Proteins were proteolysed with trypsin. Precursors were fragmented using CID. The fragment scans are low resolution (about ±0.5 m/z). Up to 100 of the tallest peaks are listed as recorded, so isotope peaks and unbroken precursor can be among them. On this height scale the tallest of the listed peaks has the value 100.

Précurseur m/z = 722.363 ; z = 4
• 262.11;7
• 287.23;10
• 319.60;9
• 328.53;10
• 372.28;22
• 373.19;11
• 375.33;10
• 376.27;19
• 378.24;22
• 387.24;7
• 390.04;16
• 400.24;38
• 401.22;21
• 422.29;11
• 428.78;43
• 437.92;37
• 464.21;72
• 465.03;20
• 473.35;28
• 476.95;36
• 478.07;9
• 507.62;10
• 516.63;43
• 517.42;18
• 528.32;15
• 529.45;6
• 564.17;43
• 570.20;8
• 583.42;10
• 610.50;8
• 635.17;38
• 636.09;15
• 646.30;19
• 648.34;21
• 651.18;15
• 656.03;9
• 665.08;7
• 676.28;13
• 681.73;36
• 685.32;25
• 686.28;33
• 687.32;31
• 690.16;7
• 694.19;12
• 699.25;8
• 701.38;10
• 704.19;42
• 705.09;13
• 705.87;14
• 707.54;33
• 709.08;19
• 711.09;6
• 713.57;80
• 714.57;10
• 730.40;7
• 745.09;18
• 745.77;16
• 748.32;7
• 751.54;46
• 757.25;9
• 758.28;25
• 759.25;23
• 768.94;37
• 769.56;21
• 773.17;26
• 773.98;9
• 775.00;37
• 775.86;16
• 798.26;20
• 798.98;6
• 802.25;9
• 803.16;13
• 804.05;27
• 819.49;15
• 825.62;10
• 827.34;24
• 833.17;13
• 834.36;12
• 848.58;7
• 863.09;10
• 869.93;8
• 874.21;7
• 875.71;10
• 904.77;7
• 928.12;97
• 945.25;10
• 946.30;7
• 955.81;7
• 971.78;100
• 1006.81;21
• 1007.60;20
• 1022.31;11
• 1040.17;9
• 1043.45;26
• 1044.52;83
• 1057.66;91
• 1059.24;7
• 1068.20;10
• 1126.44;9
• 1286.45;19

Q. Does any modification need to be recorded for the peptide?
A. Yes, the peptide carries a TMT 6/10/11-plex tag on the N-terminus.

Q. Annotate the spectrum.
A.
262.11 → y2
390.04 → y3
476.95 → y4
564.17 → y5
635.17 → y6
748.32 → y7
928.12 → y16^2
971.78 → y17^2
1006.81 → y18^2
1057.66 → y19^2
773.17 → b6
387.24 → b6^2
874.21 → b7
945.25 → b8
955.81 → b16^2
1126.44 → b19^2
730.40 → y7-H2O
570.20 → b4-NH3
478.07 → y4 iso1
636.09 → y6 iso1
773.98 → b6 iso1
946.30 → b8 iso1

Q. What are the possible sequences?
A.
1) [TMT6plex]-AAQSSVTASPQTEEFFDLIASSQSR (confidence 99%)